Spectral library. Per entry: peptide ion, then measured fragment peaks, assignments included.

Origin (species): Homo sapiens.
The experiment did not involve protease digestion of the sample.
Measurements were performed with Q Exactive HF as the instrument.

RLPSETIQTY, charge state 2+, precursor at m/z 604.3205
1026.552; 16 b9
1008.551; 7 b9-18
925.509; 100 b8
908.487; 6 b8-17
897.518; 31 a8
797.453; 97 b7
779.439; 6 b7-18
769.458; 51 a7
767.397; 4
753.426; 11
725.434; 4
693.404; 5
684.369; 75 b6
666.356; 27 b6-18
656.373; 5 a6
640.342; 6
622.845; 51
586.823; 7
586.299; 4
586.188; 13
583.322; 25 b5
523.138; 6
393.177; 14 y3-18
376.151; 19
375.168; 5
348.156; 5
326.171; 7
283.129; 55 y2
270.193; 7 b2
265.119; 13 y2-18
242.151; 7 internal-IQ
237.124; 4
233.165; 5
230.114; 9 internal-QT
215.139; 4 internal-TI
213.087; 7
212.103; 9 internal-QT-18
209.534; 5
201.135; 21
185.092; 4 internal-PS
183.150; 4
182.082; 51 y1
173.082; 4
165.055; 17
142.087; 4
136.076; 36 imm. Y
133.086; 5
130.798; 9
130.784; 14
130.774; 5
129.103; 31
123.081; 6
120.081; 15
118.123; 8
110.072; 9
100.113; 7
97.065; 5
89.061; 5
88.076; 6
86.097; 70 imm. L/I
84.081; 27
84.045; 16 imm. E-18
83.706; 16
83.693; 7
Confidence: very strong, 99%

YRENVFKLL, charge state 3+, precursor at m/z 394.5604
1050.572; 8 b8
1033.553; 17 b8-17
1015.536; 11
951.567; 8
889.354; 6
852.499; 7
809.395; 10 b6
792.370; 13 b6-17
789.466; 12
764.371; 11
726.290; 10
719.353; 5
662.327; 10 b5
634.331; 28 a5
617.303; 28
563.258; 100 b4
546.231; 17 b4-17
535.263; 11 a4
520.350; 34 y4
518.235; 13
513.294; 4
500.356; 6
449.215; 12 b3
421.220; 4 a3
389.255; 19 internal-FKL
377.196; 7
377.159; 7
373.281; 18 y3
371.245; 6
359.187; 4
335.148; 5
331.166; 7
320.172; 7 b2
303.145; 9 b2-17
276.171; 32 internal-FK
270.181; 6
259.123; 5
245.186; 6 y2
217.123; 5
209.079; 5
205.097; 7
203.103; 5
201.123; 6
197.165; 4
188.071; 23
183.113; 8
169.086; 6
167.082; 5
159.092; 7
139.076; 5
136.076; 39 imm. Y
132.102; 13 y1
131.071; 5
130.758; 4
129.103; 64
123.081; 11
120.081; 34 imm. F
115.076; 4
113.060; 5
100.113; 8
97.065; 7
88.076; 5
86.097; 46 imm. L/I
84.082; 16 imm. K-17
Confidence: very strong, 99%

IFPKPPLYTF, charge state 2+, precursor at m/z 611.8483
962.536; 60 y8
956.562; 10 b8
946.986; 10
889.624; 15
865.488; 8 y7
797.453; 13
737.386; 100 y6
719.377; 12 y6-18
696.410; 24 internal-PKPPLY
607.175; 21
533.344; 9 internal-PKPPL
523.182; 13
511.978; 5
471.260; 12 internal-PPLY
444.311; 8
443.834; 6
421.484; 7
414.871; 5
402.149; 6
382.190; 11
372.149; 11
357.068; 6
356.174; 51
355.072; 7
342.185; 40
340.198; 25 b3-18
328.157; 6
303.087; 11
285.499; 5
280.971; 5
271.165; 4
267.134; 26 y2
265.119; 8 internal-YT
261.161; 17 b2
237.125; 5 internal-YT-28
233.165; 63 a2
226.156; 19 internal-PK
210.691; 5
186.995; 5
184.074; 15
166.086; 28 y1
153.091; 4
139.076; 5
136.076; 17 imm. Y
130.822; 5
130.809; 20
130.797; 46
130.785; 10
130.773; 9
129.102; 21
123.081; 6
120.081; 76 imm. F
118.123; 13
110.072; 4
104.733; 4
103.276; 7
101.006; 4
100.113; 11
97.065; 5
89.060; 5
88.077; 5
86.097; 52 imm. L/I
85.030; 6
84.830; 4
Confidence: very strong, 99%

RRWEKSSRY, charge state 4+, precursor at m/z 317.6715
1267.666; 100 prec
1249.651; 21
1208.620; 7
1104.603; 31
815.463; 10
769.911; 2
756.427; 19 b5
739.402; 2 b5-17
738.414; 6 b5-18
635.373; 13
635.300; 8
628.331; 9 b4
600.336; 12 a4
522.994; 2
512.246; 12 y4
494.236; 3 y4-18
476.227; 2
425.214; 16 y3
408.248; 2
363.200; 3
362.869; 2 b8^3
356.864; 1
338.183; 3 y2
323.183; 8
308.914; 5
308.667; 3
305.183; 3
281.824; 3 b6^3
262.151; 2
259.123; 5
258.146; 2
254.161; 1
252.815; 1 b5^3
250.148; 3 b3^2
247.622; 2 y4-18^2
244.141; 1
244.003; 2
240.807; 1
237.134; 2
236.151; 2
228.008; 2
226.029; 5
217.134; 3
211.089; 2
182.081; 2 y1
159.092; 2 imm. W
157.109; 2 b2^2
150.092; 2
147.113; 2
137.381; 1
136.076; 7 imm. Y
130.761; 2
130.755; 2
130.749; 3
130.743; 7
130.734; 3
130.720; 2
129.103; 9
129.054; 1
120.081; 2
110.885; 1
110.072; 2
100.113; 4
88.076; 1
Confidence: very strong, 99%